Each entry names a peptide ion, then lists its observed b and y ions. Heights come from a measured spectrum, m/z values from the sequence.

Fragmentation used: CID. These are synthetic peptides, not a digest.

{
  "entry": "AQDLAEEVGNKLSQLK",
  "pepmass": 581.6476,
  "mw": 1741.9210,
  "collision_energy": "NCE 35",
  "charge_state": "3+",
  "mz_values": [200.103, 315.130, 428.214, 444.269, 493.803, 558.325, 622.846, 658.364, 714.906, 716.466, 772.420],
  "intensity_values": [4, 3, 1, 1, 2, 5, 4, 17, 14, 2, 100],
  "ion": ["b2", "b3", "b4", "y8 2+", "y9 2+", "y10 2+", "y11 2+", "y12 2+", "y13 2+", "y6", "y14 2+"]
}

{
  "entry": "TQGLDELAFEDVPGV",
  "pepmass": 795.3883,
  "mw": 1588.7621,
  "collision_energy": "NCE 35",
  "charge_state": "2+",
  "mz_values": [272.160, 371.229, 486.256, 615.298, 644.289, 757.373, 762.367, 828.410, 833.404, 946.488, 975.478, 1075.531, 1104.521, 1190.558, 1219.548, 1318.616],
  "intensity_values": [42, 2, 3, 13, 6, 12, 21, 11, 6, 4, 25, 2, 9, 4, 6, 100],
  "ion": ["y3", "y4", "y5", "y6", "b6", "b7", "y7", "b8", "y8", "y9", "b9", "y10", "b10", "y11", "b11", "b12"]
}

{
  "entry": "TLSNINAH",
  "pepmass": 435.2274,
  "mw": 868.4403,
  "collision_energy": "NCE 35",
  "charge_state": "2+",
  "mz_values": [156.077, 215.139, 302.171, 328.162, 341.157, 384.704, 416.214, 454.241, 529.298, 568.284, 655.316],
  "intensity_values": [1, 33, 2, 2, 9, 2, 2, 4, 3, 6, 100],
  "ion": ["y1", "b2", "b3", "y6 2+", "y3", "y7 2+", "b4", "y4", "b5", "y5", "y6"]
}

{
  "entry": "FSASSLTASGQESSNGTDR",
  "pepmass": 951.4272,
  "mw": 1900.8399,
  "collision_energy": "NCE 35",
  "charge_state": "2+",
  "mz_values": [290.146, 391.194, 393.177, 448.215, 562.258, 593.293, 649.290, 655.284, 694.341, 711.826, 736.322, 755.342, 765.378, 798.858, 834.377, 852.410, 865.365, 877.893, 909.431, 993.423, 1037.490, 1050.445, 1137.477, 1166.532, 1208.514, 1253.564, 1309.562, 1340.596, 1422.646, 1454.639, 1509.678, 1511.661, 1596.710, 1612.708, 1727.735],
  "intensity_values": [1, 3, 3, 10, 11, 6, 23, 1, 6, 4, 41, 2, 10, 7, 22, 9, 31, 3, 6, 16, 8, 68, 100, 15, 57, 5, 65, 3, 10, 5, 7, 2, 2, 1, 4],
  "ion": ["y2", "y3", "b4", "y4", "y5", "b6", "y6", "y13 2+", "b7", "y14 2+", "y7", "y15 2+", "b8", "y16 2+", "y17 2+", "b9", "y8", "y18 2+", "b10", "y9", "b11", "y10", "y11", "b12", "y12", "b13", "y13", "b14", "y14", "b15", "y15", "b16", "y16", "b17", "b18"]
}

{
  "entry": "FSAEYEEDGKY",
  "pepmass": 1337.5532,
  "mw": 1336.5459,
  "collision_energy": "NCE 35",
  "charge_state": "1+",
  "mz_values": [435.187, 482.225, 598.251, 611.267, 727.293, 740.310, 856.336, 903.373, 971.363, 1028.384, 1032.416, 1103.453, 1156.479, 1190.485],
  "intensity_values": [4, 10, 10, 24, 20, 25, 27, 63, 90, 39, 20, 31, 100, 10],
  "ion": ["b4", "y4", "b5", "y5", "b6", "y6", "b7", "y7", "b8", "b9", "y8", "y9", "b10", "y10"]
}

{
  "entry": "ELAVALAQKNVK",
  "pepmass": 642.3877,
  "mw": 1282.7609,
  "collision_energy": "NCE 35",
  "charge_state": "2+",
  "mz_values": [243.134, 246.181, 314.171, 344.211, 360.224, 400.753, 413.239, 436.272, 462.779, 484.277, 485.806, 488.319, 519.801, 521.324, 569.335, 577.866, 597.361, 616.378, 668.398, 687.415, 796.456, 800.499, 871.536, 924.551, 970.604, 1038.594, 1041.641, 1137.663],
  "intensity_values": [8, 3, 17, 1, 13, 5, 6, 10, 1, 10, 19, 12, 2, 46, 9, 10, 10, 21, 5, 67, 6, 58, 100, 5, 20, 7, 15, 18],
  "ion": ["b2", "y2", "b3", "y6 2+", "y3", "y7 2+", "b4", "y8 2+", "b9 2+", "b5", "y9 2+", "y4", "b10 2+", "y10 2+", "b11 2+", "y11 2+", "b6", "y5", "b7", "y6", "b8", "y7", "y8", "b9", "y9", "b10", "y10", "b11"]
}

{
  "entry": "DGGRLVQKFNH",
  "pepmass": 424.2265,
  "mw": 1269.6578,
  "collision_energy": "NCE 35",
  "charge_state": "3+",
  "mz_values": [156.077, 270.120, 273.145, 299.669, 337.174, 363.698, 386.178, 417.188, 443.251, 499.262, 501.280, 521.301, 545.283, 549.812, 558.301, 578.323, 598.331, 673.342, 726.389],
  "intensity_values": [7, 1, 2, 3, 1, 2, 100, 4, 1, 4, 3, 1, 9, 12, 12, 5, 10, 2, 7],
  "ion": ["y1", "y2", "y4 2+", "b6 2+", "y5 2+", "b7 2+", "b4", "y3", "y7 2+", "b5", "b9 2+", "y8 2+", "y4", "y9 2+", "b10 2+", "y10 2+", "b6", "y5", "b7"]
}

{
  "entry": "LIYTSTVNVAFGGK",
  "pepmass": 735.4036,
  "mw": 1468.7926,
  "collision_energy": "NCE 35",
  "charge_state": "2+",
  "mz_values": [227.175, 261.156, 390.239, 408.224, 446.748, 479.261, 491.286, 578.330, 622.320, 679.366, 692.373, 778.435, 791.441, 892.489, 979.521, 991.546, 1062.583, 1080.568, 1209.651, 1243.632, 1266.673, 1323.694],
  "intensity_values": [12, 13, 14, 34, 4, 31, 21, 25, 100, 16, 82, 15, 47, 61, 64, 15, 19, 54, 15, 88, 2, 3],
  "ion": ["b2", "y3", "b3", "y4", "y9 2+", "y5", "b4", "y6", "y12 2+", "b6", "y7", "b7", "y8", "y9", "y10", "b9", "b10", "y11", "b11", "y12", "b12", "b13"]
}

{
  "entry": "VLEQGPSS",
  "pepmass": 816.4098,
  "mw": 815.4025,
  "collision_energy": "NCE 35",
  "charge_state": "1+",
  "mz_values": [290.135, 342.202, 347.156, 470.261, 475.215, 527.282, 604.257, 624.335, 711.367, 717.341],
  "intensity_values": [17, 13, 21, 40, 89, 100, 54, 7, 61, 8],
  "ion": ["y3", "b3", "y4", "b4", "y5", "b5", "y6", "b6", "b7", "y7"]
}

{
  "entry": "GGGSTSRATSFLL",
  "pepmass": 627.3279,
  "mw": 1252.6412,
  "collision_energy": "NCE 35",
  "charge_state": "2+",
  "mz_values": [245.186, 392.254, 479.286, 498.280, 505.239, 561.781, 570.306, 580.334, 598.817, 603.284, 651.371, 674.322, 775.369, 807.472, 862.401, 894.504, 995.552, 1009.470, 1122.554],
  "intensity_values": [9, 4, 7, 1, 12, 100, 6, 4, 4, 6, 1, 7, 18, 2, 14, 2, 2, 30, 4],
  "ion": ["y2", "y3", "y4", "y9 2+", "b11 2+", "b12 2+", "y11 2+", "y5", "y12 2+", "b7", "y6", "b8", "b9", "y7", "b10", "y8", "y9", "b11", "b12"]
}

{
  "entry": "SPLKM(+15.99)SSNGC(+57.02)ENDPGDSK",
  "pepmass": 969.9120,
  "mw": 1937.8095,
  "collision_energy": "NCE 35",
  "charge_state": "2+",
  "mz_values": [298.176, 349.172, 406.193, 426.271, 503.246, 573.307, 618.273, 660.339, 683.762, 718.793, 732.316, 747.371, 821.328, 853.343, 861.358, 877.870, 896.859, 918.435, 926.396, 1021.389, 1078.411, 1192.453, 1207.508, 1279.486, 1321.551, 1366.518, 1436.578, 1513.553, 1641.648, 1705.679],
  "intensity_values": [1, 2, 2, 3, 97, 2, 3, 3, 1, 3, 3, 3, 11, 26, 7, 6, 3, 2, 2, 1, 7, 6, 3, 4, 5, 8, 100, 6, 7, 17],
  "ion": ["b3", "y3", "y4", "b4", "y5", "b5", "y6", "b6", "y13 2+", "b13 2+", "y7", "b7", "y15 2+", "b16 2+", "y8", "y16 2+", "b17 2+", "b9", "y17 2+", "y9", "y10", "y11", "b11", "y12", "b12", "y13", "b13", "y14", "y15", "b16"]
}

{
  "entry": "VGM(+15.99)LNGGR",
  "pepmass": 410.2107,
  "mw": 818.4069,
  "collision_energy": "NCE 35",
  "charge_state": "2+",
  "mz_values": [157.097, 175.119, 232.140, 289.162, 304.133, 332.166, 360.677, 403.205, 417.217, 516.289, 531.260, 663.324, 720.346],
  "intensity_values": [7, 4, 9, 30, 31, 100, 32, 65, 5, 76, 10, 21, 38],
  "ion": ["b2", "y1", "y2", "y3", "b3", "y6 2+", "y7 2+", "y4", "b4", "y5", "b5", "y6", "y7"]
}

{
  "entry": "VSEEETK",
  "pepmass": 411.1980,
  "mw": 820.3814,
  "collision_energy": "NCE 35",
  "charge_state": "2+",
  "mz_values": [147.113, 187.108, 248.160, 316.150, 318.148, 361.664, 377.203, 445.193, 506.246, 574.235, 635.288, 675.283, 722.320],
  "intensity_values": [4, 29, 16, 2, 2, 8, 4, 2, 16, 8, 100, 3, 72],
  "ion": ["y1", "b2", "y2", "b3", "y5 2+", "y6 2+", "y3", "b4", "y4", "b5", "y5", "b6", "y6"]
}

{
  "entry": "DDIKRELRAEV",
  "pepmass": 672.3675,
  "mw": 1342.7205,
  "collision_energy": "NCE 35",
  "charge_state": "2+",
  "mz_values": [436.751, 474.267, 500.799, 513.788, 549.307, 557.341, 587.351, 613.828, 614.854, 628.341, 716.394, 757.384],
  "intensity_values": [2, 1, 3, 7, 9, 100, 13, 23, 61, 2, 4, 8],
  "ion": ["y7 2+", "y4", "y8 2+", "b8 2+", "b9 2+", "y9 2+", "y5", "b10 2+", "y10 2+", "b5", "y6", "b6"]
}